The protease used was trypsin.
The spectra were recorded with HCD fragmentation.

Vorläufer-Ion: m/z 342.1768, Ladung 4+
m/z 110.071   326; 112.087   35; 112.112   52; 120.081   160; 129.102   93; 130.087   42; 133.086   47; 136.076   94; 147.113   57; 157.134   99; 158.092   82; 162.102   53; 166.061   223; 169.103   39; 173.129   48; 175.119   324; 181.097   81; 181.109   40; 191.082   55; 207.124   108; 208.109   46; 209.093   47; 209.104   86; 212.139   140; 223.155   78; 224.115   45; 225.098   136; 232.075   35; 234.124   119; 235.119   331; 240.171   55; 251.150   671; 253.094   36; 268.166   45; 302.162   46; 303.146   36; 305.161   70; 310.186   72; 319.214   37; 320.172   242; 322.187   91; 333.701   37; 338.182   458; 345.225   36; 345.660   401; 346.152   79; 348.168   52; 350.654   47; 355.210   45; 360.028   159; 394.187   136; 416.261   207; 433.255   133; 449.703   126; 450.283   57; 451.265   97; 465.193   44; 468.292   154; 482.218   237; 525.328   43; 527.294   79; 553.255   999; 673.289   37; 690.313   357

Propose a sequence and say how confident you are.
LHSLQPHAC(+57.02)FR
Certainty: high
Next best: -

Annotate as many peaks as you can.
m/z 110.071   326 immonium H; 112.087   35 immonium R-NH3; 112.112   52 unknown; 120.081   160 immonium F; 129.102   93 unknown; 130.087   42 unknown; 133.086   47 unknown; 136.076   94 unknown; 147.113   57 unknown; 157.134   99 unknown; 158.092   82 y1-NH3; 162.102   53 unknown; 166.061   223 unknown; 169.103   39 unknown; 173.129   48 unknown; 175.119   324 y1; 181.097   81 unknown; 181.109   40 int(HA-CO); 191.082   55 unknown; 207.124   108 int(PH-CO); 208.109   46 unknown; 209.093   47 unknown; 209.104   86 int(HA); 212.139   140 unknown; 223.155   78 a2; 224.115   45 unknown; 225.098   136 int(HS); 232.075   35 int(AC(+57.02)); 234.124   119 unknown; 235.119   331 int(PH); 240.171   55 unknown; 251.150   671 b2; 253.094   36 unknown; 268.166   45 unknown; 302.162   46 unknown; 303.146   36 unknown; 305.161   70 y2-NH3; 310.186   72 a3; 319.214   37 unknown; 320.172   242 b3-H2O; 322.187   91 y2; 333.701   37 unknown; 338.182   458 b3; 345.225   36 unknown; 345.660   401 y5++; 346.152   79 unknown; 348.168   52 unknown; 350.654   47 unknown; 355.210   45 unknown; 360.028   159 unknown; 394.187   136 y6++; 416.261   207 unknown; 433.255   133 b4-H2O; 449.703   126 y7-NH3++; 450.283   57 unknown; 451.265   97 b4; 465.193   44 y3-NH3; 468.292   154 unknown; 482.218   237 y3; 525.328   43 unknown; 527.294   79 unknown; 553.255   999 y4; 673.289   37 y5-NH3; 690.313   357 y5

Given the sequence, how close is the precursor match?
Expected m/z 342.1766; deviation +0.7 ppm.